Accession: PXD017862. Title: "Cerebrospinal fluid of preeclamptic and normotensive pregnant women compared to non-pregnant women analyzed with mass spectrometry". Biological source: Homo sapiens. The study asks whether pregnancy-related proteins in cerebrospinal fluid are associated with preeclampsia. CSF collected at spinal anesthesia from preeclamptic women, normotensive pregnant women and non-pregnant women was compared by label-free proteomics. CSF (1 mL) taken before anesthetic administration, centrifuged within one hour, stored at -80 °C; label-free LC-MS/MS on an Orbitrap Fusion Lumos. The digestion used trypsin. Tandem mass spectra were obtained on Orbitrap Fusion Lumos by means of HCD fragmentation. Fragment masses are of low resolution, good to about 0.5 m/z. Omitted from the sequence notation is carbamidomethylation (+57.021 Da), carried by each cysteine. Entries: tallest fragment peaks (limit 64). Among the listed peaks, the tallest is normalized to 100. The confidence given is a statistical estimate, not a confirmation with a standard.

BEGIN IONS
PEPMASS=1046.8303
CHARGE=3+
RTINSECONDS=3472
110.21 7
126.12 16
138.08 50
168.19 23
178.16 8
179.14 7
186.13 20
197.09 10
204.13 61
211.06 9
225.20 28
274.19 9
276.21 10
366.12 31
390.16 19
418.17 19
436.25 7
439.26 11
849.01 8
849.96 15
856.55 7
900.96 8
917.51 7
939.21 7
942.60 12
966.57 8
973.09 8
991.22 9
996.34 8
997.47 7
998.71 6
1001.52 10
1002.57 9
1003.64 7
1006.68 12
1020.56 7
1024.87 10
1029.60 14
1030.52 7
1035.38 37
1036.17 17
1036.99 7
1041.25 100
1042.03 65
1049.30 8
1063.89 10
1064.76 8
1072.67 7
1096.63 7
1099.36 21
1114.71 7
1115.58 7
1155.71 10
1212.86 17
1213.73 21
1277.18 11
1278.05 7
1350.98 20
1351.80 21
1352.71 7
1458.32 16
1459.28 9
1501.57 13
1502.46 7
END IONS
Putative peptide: HSTIFENLAN[Deamidated]KADRDQ[Deamidated]YELLCLDNTR - 0.75; alternatively anything else - 0.25
Neutral mass: 3137.469 Da
Ion assignments: precursor-H2O+++ = 1041.25 | b2 = 225.20 | y18++ = 1099.36 | y22++ = 1350.98 | y3 = 390.16 | y20++ = 1212.86 | y25++ = 1501.57 | b8 = 942.60 | y21++ = 1277.18 | b4 = 439.26 | a2 = 197.09 | y2 = 276.21 | y17++ = 1063.89 | y25+++ = 1001.52 | y19++ = 1155.71 | y22+++ = 900.96 | b23+++ = 917.51